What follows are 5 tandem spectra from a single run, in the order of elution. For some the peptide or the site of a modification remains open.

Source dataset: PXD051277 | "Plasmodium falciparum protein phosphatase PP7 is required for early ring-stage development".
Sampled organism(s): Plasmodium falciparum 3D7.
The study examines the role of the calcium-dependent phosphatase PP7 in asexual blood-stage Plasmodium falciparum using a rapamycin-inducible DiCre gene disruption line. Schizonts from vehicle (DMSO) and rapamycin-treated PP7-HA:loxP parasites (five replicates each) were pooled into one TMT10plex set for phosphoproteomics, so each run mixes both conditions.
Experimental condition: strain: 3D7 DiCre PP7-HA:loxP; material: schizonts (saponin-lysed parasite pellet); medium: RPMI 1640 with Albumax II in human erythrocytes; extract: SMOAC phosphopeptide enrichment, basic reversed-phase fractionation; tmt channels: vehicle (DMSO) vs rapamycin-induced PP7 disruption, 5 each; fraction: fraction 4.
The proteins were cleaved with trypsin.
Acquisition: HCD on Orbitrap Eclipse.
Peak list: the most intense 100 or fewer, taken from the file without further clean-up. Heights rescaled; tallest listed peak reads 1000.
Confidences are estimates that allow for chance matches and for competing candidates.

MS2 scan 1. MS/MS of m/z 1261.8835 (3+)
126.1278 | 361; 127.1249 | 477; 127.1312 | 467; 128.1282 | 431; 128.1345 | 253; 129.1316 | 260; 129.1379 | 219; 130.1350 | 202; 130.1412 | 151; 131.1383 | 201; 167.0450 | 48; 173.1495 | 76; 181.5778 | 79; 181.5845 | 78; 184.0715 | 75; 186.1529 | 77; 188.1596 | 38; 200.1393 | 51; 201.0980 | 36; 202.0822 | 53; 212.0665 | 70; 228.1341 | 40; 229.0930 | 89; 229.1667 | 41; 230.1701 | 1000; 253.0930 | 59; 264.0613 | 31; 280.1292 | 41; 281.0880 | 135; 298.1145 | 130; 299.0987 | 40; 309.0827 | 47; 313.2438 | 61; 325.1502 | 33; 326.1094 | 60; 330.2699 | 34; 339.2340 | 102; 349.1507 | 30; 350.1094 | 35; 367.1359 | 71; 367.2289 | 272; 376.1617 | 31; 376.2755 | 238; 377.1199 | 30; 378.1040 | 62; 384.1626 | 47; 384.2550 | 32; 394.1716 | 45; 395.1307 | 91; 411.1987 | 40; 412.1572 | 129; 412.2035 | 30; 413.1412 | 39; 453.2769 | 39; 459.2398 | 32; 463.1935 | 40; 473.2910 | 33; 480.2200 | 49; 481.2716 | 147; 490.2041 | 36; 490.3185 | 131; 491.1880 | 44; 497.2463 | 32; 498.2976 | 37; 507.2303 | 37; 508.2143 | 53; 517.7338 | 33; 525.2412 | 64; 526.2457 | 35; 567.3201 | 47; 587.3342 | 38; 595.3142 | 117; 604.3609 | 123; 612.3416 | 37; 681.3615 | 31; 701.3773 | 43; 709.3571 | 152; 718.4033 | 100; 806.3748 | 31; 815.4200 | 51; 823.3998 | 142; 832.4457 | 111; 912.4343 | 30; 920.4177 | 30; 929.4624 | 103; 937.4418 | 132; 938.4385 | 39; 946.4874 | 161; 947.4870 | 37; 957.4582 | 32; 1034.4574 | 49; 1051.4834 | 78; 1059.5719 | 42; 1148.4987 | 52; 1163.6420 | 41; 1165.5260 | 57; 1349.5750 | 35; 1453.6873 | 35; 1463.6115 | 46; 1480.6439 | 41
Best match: (+229.16)-HNNNNNNNSNNINS(+79.97)NNINS(+79.97)NNINNNNNK(+229.16) - 99%
Formula: C135[13C]8H231N53[15N]2O62P2 | Bonds covered: 16 of 27
Fragment annotation:
- 376.2755: y1+ +K(+229.16)
- 490.3185: y2+ +N
- 604.3609: y3+ +N
- 718.4033: y4+ +N
- 832.4457: y5+ +N
- 946.4874: y6+ +N
- 1059.5719: y7+ +I
- 367.2289: b1+ +(+229.16)-H
- 481.2716: b2+ +N
- 595.3142: b3+ +N
- 709.3571: b4+ +N
- 823.3998: b5+ +N
- 937.4418: b6+ +N
- 1051.4834: b7+ +N
- 1165.5260: b8+ +N
- 1480.6439: b11+ +SNN
- 473.2910: y2-NH3+
- 587.3342: y3-NH3+
- 701.3773: y4-NH3+
- 815.4200: y5-NH3+
- 929.4624: y6-NH3+
- 806.3748: b5-NH3+
- 920.4177: b6-NH3+
- 1034.4574: b7-NH3+
- 517.7338: b7-NH3++
- 1148.4987: b8-NH3+
- 1349.5750: b10-NH3+
- 1463.6115: b11-NH3+
- 339.2340: a1+
- 453.2769: a2+
- 567.3201: a3+
- 681.3615: a4+
- 184.0715: int NS-H2O
- 200.1393: int NI-CO
- 201.0980: int NN-CO
- 202.0822: int NS
- 228.1341: int NI
- 229.0930: int NN
- 377.1199: int INS(+79.97)-H2O
- 395.1307: int INS(+79.97)
- 230.1701: cleaved tag
- 126.1278: reporter
- 127.1249: reporter
- 127.1312: reporter
- 128.1282: reporter
- 128.1345: reporter
- 129.1316: reporter
- 129.1379: reporter
- 130.1350: reporter
- 130.1412: reporter
- 131.1383: reporter
- 938.4385: b6+ 13C
- 947.4870: y6+ 13C

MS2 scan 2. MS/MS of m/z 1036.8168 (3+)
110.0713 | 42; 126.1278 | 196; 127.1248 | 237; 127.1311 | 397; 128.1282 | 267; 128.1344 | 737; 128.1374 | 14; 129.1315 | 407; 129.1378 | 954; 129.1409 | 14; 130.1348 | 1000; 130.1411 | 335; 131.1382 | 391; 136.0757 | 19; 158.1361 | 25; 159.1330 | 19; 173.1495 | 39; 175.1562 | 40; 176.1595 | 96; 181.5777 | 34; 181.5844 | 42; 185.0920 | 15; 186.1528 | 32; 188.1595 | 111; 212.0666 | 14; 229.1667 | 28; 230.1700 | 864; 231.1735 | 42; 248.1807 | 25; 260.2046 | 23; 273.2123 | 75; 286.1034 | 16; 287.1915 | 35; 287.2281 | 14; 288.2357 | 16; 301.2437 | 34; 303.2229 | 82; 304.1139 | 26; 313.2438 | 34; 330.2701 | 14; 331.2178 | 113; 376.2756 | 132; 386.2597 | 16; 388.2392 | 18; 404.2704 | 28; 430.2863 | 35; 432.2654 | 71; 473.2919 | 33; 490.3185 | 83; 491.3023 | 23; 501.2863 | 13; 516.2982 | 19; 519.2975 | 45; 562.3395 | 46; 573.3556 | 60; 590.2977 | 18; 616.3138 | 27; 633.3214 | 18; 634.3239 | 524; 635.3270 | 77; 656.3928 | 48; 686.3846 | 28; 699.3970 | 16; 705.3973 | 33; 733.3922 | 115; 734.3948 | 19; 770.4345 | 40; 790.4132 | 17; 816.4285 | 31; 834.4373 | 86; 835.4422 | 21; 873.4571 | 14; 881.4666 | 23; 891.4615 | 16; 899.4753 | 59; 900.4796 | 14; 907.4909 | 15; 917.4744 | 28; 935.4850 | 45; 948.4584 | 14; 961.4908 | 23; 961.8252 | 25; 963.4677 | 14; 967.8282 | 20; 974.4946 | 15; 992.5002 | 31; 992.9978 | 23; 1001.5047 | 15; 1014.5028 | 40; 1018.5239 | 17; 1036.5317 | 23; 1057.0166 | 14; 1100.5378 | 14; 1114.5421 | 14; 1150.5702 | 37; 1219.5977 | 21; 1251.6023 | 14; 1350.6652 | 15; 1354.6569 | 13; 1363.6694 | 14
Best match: (+229.16)-TTSDVTTTNS(+79.97)YEK(+229.16)DENM(+15.99)M(+15.99)NK(+229.16) - 75%; alternatively (+229.16)-TTSDVTTT(+79.97)NSYEK(+229.16)DENM(+15.99)M(+15.99)NK(+229.16) - 15%; alternatively (+229.16)-TTSDVTTTNSY(+79.97)EK(+229.16)DENM(+15.99)M(+15.99)NK(+229.16) - 5%
Too few site-determining ions to place the modification firmly.
Fragment annotation for the first candidate:
- 376.2756: y1+ +K(+229.16)
- 490.3185: y2+ +N
- 331.2178: b1+ +(+229.16)-T
- 432.2654: b2+ +T
- 519.2975: b3+ +S
- 634.3239: b4+ +D
- 733.3922: b5+ +V
- 834.4373: b6+ +T
- 935.4850: b7+ +T
- 1150.5702: b9+ +TN
- 473.2919: y2-NH3+
- 573.3556: y3-CH4SO+
- 501.2863: b3-H2O+
- 616.3138: b4-H2O+
- 816.4285: b6-H2O+
- 917.4744: b7-H2O+
- 1018.5239: b8-H2O+
- 1219.5977: b10-H3PO4+
- 992.5002: b14-H3PO4++
- 1057.0166: b15-H3PO4++
- 303.2229: a1+
- 404.2704: a2+
- 491.3023: a3+
- 705.3973: a5+
- 907.4909: a7+
- 286.1034: int TSD-H2O
- 304.1139: int TSD
- 136.0757: imm. Y
- 230.1700: cleaved tag
- 126.1278: reporter
- 127.1248: reporter
- 127.1311: reporter
- 128.1282: reporter
- 128.1344: reporter
- 128.1374: reporter
- 129.1315: reporter
- 129.1378: reporter
- 129.1409: reporter
- 130.1348: reporter
- 130.1411: reporter
- 131.1382: reporter
- 231.1735: cleaved tag 13C
- 635.3270: b4+ 13C
- 734.3948: b5+ 13C
- 835.4422: b6+ 13C
- 992.9978: b14-H3PO4++ 13C

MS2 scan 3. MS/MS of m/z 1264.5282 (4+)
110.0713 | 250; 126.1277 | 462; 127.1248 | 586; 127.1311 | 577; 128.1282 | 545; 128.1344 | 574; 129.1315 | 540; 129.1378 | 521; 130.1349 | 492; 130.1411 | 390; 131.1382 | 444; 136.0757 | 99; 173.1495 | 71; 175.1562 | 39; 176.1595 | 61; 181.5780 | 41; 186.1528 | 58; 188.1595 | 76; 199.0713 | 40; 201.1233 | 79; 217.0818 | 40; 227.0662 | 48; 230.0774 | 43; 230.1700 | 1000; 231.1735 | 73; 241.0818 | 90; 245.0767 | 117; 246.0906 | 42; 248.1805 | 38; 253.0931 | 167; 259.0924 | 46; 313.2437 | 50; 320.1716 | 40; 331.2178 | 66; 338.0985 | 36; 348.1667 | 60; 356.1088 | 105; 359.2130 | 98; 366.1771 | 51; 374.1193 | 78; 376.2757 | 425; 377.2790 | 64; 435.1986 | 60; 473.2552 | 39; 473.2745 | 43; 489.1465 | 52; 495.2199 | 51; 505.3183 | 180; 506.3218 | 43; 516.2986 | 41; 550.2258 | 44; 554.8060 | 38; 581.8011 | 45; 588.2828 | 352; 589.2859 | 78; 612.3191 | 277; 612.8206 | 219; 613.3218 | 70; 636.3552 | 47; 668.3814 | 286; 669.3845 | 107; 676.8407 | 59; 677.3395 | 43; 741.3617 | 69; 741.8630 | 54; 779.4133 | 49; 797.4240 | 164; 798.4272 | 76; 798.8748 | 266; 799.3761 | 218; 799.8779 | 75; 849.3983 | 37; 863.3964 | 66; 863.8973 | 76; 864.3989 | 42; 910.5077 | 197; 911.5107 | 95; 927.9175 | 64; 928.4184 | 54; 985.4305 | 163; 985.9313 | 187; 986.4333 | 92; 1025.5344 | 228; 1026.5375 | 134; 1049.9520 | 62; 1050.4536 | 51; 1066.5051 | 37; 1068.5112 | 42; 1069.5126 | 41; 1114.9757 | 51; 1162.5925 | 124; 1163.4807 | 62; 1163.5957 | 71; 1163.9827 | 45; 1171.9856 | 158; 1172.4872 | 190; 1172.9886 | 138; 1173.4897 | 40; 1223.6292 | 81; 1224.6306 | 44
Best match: (+229.16)-ENDK(+229.16)YDEEDEEDEEDIEEDNMNY(+79.97)M(+15.99)DSIHDLEYEK(+229.16) - 45%; alternatively (+229.16)-ENDK(+229.16)YDEEDEEDEEDIEEDNM(+15.99)NY(+79.97)MDSIHDLEYEK(+229.16) - 35%; alternatively (+229.16)-ENDK(+229.16)YDEEDEEDEEDIEEDNM(+15.99)NYMDS(+79.97)IHDLEYEK(+229.16) - 15%
Too few site-determining ions to place the modification firmly.
Fragment annotation for the first candidate:
- 376.2757: y1+ +K(+229.16)
- 505.3183: y2+ +E
- 668.3814: y3+ +Y
- 797.4240: y4+ +E
- 910.5077: y5+ +L
- 1025.5344: y6+ +D
- 1162.5925: y7+ +H
- 581.8011: y7++
- 359.2130: b1+ +(+229.16)-E
- 473.2552: b2+ +N
- 588.2828: b3+ +D
- 473.2745: b4++ +K(+229.16)
- 554.8060: b5++ +Y
- 1223.6292: b6+ +D
- 612.3191: b6++
- 676.8407: b7++ +E
- 741.3617: b8++ +E
- 798.8748: b9++ +D
- 863.3964: b10++ +E
- 927.9175: b11++ +E
- 985.4305: b12++ +D
- 1049.9520: b13++ +E
- 1171.9856: b15++ +ED
- 779.4133: y4-H2O+
- 1163.4807: b15-NH3++
- 331.2178: a1+
- 201.1233: int SI
- 217.0818: int DE-CO
- 227.0662: int DE-H2O
- 230.0774: int ND
- 241.0818: int EE-H2O
- 245.0767: int DE
- 246.0906: int NM
- 253.0931: int HD
- 259.0924: int EE
- 356.1088: int DEE-H2O
- 366.1771: int IHD
- 374.1193: int DEE
- 489.1465: int DEED
- 495.2199: int HDLE
- 636.3552: int DK(+229.16)Y
- 110.0713: imm. H
- 136.0757: imm. Y
- 230.1700: cleaved tag
- 126.1277: reporter
- 127.1248: reporter
- 127.1311: reporter
- 128.1282: reporter
- 128.1344: reporter
- 129.1315: reporter
- 129.1378: reporter
- 130.1349: reporter
- 130.1411: reporter
- 131.1382: reporter
- 231.1735: cleaved tag 13C
- 377.2790: y1+ 13C
- 506.3218: y2+ 13C
- 589.2859: b3+ 13C
- 612.8206: b6++ 13C
- 613.3218: b6++ 13C2
- 669.3845: y3+ 13C
- 677.3395: b7++ 13C
- 741.8630: b8++ 13C
- 798.4272: y4+ 13C
- 799.3761: b9++ 13C
- 799.8779: b9++ 13C2
- 863.8973: b10++ 13C
- 864.3989: b10++ 13C2
- 911.5107: y5+ 13C
- 928.4184: b11++ 13C
- 985.9313: b12++ 13C
- 986.4333: b12++ 13C2
- 1026.5375: y6+ 13C
- 1050.4536: b13++ 13C
- 1163.5957: y7+ 13C
- 1163.9827: b15-NH3++ 13C
- 1172.4872: b15++ 13C
- 1172.9886: b15++ 13C2
- 1173.4897: b15++ 13C3
- 1224.6306: b6+ 13C

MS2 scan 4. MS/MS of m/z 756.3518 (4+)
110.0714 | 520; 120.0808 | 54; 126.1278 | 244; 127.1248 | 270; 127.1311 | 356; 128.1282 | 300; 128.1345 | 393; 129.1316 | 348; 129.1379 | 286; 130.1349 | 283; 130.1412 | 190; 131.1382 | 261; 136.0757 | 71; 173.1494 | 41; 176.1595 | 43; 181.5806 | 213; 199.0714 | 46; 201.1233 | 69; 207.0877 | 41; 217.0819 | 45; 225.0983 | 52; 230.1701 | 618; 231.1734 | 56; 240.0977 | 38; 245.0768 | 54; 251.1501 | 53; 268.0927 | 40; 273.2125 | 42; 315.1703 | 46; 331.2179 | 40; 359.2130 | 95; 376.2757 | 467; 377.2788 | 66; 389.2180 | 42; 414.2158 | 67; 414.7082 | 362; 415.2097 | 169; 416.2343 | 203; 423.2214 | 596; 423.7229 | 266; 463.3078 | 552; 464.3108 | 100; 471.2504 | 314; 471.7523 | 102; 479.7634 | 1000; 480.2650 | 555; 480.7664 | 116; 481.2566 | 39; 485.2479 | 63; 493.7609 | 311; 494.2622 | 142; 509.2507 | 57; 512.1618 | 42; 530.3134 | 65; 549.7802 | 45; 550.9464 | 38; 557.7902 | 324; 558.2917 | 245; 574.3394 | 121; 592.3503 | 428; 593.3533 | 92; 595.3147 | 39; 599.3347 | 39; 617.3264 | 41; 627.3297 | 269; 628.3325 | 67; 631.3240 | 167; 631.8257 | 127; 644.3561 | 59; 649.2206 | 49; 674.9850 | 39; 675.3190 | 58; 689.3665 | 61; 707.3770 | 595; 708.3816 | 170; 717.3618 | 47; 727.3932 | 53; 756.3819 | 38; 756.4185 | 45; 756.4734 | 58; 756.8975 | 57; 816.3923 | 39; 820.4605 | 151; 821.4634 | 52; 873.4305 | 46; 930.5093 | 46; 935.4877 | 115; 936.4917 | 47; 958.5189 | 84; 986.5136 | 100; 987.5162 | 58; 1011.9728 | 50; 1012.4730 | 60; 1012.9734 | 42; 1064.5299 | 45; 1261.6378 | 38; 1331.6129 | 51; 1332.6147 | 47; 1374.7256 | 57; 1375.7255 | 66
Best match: (+229.16)-EGPNM(+15.99)YIQFLHSS(+79.97)EEDIDESK(+229.16) - 45%; alternatively (+229.16)-EGPNM(+15.99)YIQFLHS(+79.97)SEEDIDESK(+229.16) - 30%; alternatively (+229.16)-EGPNM(+15.99)Y(+79.97)IQFLHSSEEDIDESK(+229.16) - 25%
Too few site-determining ions to place the modification firmly.
Fragment annotation for the first candidate:
- 376.2757: y1+ +K(+229.16)
- 463.3078: y2+ +S
- 592.3503: y3+ +E
- 707.3770: y4+ +D
- 820.4605: y5+ +I
- 935.4877: y6+ +D
- 1064.5299: y7+ +E
- 359.2130: b1+ +(+229.16)-E
- 416.2343: b2+ +G
- 627.3297: b4+ +PN
- 574.3394: y3-H2O+
- 689.3665: y4-H2O+
- 675.3190: y10-H3PO4++
- 873.4305: b6-CH4SO+
- 986.5136: b7-CH4SO+
- 1261.6378: b9-CH4SO+
- 1374.7256: b10-CH4SO+
- 331.2179: a1+
- 599.3347: a4+
- 389.2180: int IQF
- 485.2479: int FLHS
- 110.0714: imm. H
- 120.0808: imm. F
- 136.0757: imm. Y
- 230.1701: cleaved tag
- 126.1278: reporter
- 127.1248: reporter
- 127.1311: reporter
- 128.1282: reporter
- 128.1345: reporter
- 129.1316: reporter
- 129.1379: reporter
- 130.1349: reporter
- 130.1412: reporter
- 131.1382: reporter
- 231.1734: cleaved tag 13C
- 377.2788: y1+ 13C
- 464.3108: y2+ 13C
- 593.3533: y3+ 13C
- 628.3325: b4+ 13C
- 708.3816: y4+ 13C
- 821.4634: y5+ 13C
- 936.4917: y6+ 13C
- 987.5162: b7-CH4SO+ 13C
- 1375.7255: b10-CH4SO+ 13C

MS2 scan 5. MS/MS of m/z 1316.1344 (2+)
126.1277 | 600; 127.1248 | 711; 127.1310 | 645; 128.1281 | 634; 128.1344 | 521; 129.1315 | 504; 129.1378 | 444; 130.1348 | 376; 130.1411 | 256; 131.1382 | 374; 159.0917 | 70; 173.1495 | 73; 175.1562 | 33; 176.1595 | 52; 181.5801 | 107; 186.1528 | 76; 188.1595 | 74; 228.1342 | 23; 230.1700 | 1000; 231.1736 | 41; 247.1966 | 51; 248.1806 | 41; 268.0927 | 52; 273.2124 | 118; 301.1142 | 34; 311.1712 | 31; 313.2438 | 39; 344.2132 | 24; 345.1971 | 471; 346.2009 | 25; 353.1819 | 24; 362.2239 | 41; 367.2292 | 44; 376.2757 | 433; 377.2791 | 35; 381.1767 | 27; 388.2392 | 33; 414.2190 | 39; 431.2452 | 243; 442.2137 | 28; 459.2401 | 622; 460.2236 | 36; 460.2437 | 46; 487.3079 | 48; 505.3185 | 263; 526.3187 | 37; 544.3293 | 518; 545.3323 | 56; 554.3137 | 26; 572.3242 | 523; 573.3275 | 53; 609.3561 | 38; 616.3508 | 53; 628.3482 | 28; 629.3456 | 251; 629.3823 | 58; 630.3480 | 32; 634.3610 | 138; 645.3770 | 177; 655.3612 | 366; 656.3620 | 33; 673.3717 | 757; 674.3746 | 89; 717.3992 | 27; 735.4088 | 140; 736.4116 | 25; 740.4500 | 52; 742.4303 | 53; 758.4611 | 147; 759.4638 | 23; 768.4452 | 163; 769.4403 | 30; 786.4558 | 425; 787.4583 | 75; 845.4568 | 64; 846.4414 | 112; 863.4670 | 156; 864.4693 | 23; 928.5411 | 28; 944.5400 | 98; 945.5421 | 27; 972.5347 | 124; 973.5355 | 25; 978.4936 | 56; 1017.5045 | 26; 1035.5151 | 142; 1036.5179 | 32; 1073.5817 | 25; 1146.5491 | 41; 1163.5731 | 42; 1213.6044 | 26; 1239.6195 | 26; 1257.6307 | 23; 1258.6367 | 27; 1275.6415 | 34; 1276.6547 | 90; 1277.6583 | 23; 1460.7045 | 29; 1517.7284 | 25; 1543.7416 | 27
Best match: (+229.16)-DNLTLWTS(+79.97)DLQGDQTEEK(+229.16) - 70%; alternatively (+229.16)-DNLTLWT(+79.97)SDLQGDQTEEK(+229.16) - 25%
Too few site-determining ions to place the modification firmly.
Fragment annotation for the first candidate:
- 376.2757: y1+ +K(+229.16)
- 505.3185: y2+ +E
- 634.3610: y3+ +E
- 735.4088: y4+ +T
- 863.4670: y5+ +Q
- 978.4936: y6+ +D
- 1035.5151: y7+ +G
- 1163.5731: y8+ +Q
- 1276.6547: y9+ +L
- 345.1971: b1+ +(+229.16)-D
- 459.2401: b2+ +N
- 572.3242: b3+ +L
- 673.3717: b4+ +T
- 786.4558: b5+ +L
- 972.5347: b6+ +W
- 1073.5817: b7+ +T
- 487.3079: y2-H2O+
- 616.3508: y3-H2O+
- 717.3992: y4-H2O+
- 845.4568: y5-H2O+
- 846.4414: y5-NH3+
- 1017.5045: y7-H2O+
- 1146.5491: y8-NH3+
- 1258.6367: y9-H2O+
- 1460.7045: y11-H3PO4+
- 442.2137: b2-NH3+
- 554.3137: b3-H2O+
- 655.3612: b4-H2O+
- 768.4452: b5-H2O+
- 1257.6307: b9-H3PO4+
- 431.2452: a2+
- 544.3293: a3+
- 645.3770: a4+
- 758.4611: a5+
- 944.5400: a6+
- 228.1342: int NL
- 301.1142: int QGD
- 159.0917: imm. W
- 230.1700: cleaved tag
- 126.1277: reporter
- 127.1248: reporter
- 127.1310: reporter
- 128.1281: reporter
- 128.1344: reporter
- 129.1315: reporter
- 129.1378: reporter
- 130.1348: reporter
- 130.1411: reporter
- 131.1382: reporter
- 231.1736: cleaved tag 13C
- 346.2009: b1+ 13C
- 377.2791: y1+ 13C
- 460.2437: b2+ 13C
- 545.3323: a3+ 13C
- 573.3275: b3+ 13C
- 656.3620: b4-H2O+ 13C
- 674.3746: b4+ 13C
- 736.4116: y4+ 13C
- 759.4638: a5+ 13C
- 787.4583: b5+ 13C
- 864.4693: y5+ 13C
- 945.5421: a6+ 13C
- 973.5355: b6+ 13C
- 1036.5179: y7+ 13C
- 1277.6583: y9+ 13C